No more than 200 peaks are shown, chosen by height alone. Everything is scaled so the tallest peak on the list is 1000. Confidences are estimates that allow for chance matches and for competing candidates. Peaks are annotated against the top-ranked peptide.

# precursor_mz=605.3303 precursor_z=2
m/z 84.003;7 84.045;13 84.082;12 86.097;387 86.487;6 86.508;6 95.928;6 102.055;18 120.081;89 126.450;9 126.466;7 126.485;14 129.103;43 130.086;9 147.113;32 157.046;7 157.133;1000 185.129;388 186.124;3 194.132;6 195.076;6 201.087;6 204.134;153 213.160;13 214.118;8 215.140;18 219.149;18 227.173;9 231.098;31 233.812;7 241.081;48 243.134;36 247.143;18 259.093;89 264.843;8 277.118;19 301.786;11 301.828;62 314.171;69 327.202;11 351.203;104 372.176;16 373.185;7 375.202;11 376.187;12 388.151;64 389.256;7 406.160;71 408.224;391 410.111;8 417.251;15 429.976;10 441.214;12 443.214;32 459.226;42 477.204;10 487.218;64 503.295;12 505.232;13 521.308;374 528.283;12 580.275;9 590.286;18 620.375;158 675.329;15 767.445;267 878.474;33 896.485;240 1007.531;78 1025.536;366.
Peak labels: 84.05 -> imm. E-H2O; 84.08 -> imm. K-NH3; 86.10 -> imm. L/I; 102.06 -> imm. E; 120.08 -> imm. F; 129.10 -> y1-H2O; 130.09 -> y1-NH3; 147.11 -> y1; 157.13 -> a2; 185.13 -> b2; 186.12 -> y2-H2O; 204.13 -> y2; 213.16 -> int VL; 215.14 -> int IE-CO; 219.15 -> int FV-CO; 231.10 -> int EE-CO; 241.08 -> int EE-H2O; 243.13 -> int IE; 247.14 -> int FV; 259.09 -> int EE; 277.12 -> int EF; 314.17 -> b3; 351.20 -> y3; 372.18 -> int IEE; 375.20 -> int LGFG; 376.19 -> int EFV; 388.15 -> int EEF-H2O; 406.16 -> int EEF; 408.22 -> y4; 417.25 -> int FVLG; 443.21 -> b4; 505.23 -> int EEFV; 521.31 -> y5; 590.29 -> b5; 620.38 -> y6; 767.45 -> y7; 878.47 -> y8-H2O; 896.49 -> y8; 1025.54 -> y9
Peptide call: AIEEFVLGFGK
ID confidence: confident
Formula: C58H88N12O16; Calculated mass: 1208.6441 Da; Error: +1.6 ppm; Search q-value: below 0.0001; From protein: Uncharacterized protein (SMACR_09044, A0A8S8ZI06); Neutral mass: 1208.646 Da; Residues the ladder does not order: A1-I2

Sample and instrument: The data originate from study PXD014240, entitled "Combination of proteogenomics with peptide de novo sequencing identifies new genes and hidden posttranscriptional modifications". The specimen is from Sordaria macrospora. Recorded for this sample: strain: R19027 (wild type); genotype: wild type; genome: PRJNA391581; material: mycelium; time: 7 days; medium: BMM liquid medium; method: trypsin digestion, pH 8. Digestion protease: trypsin.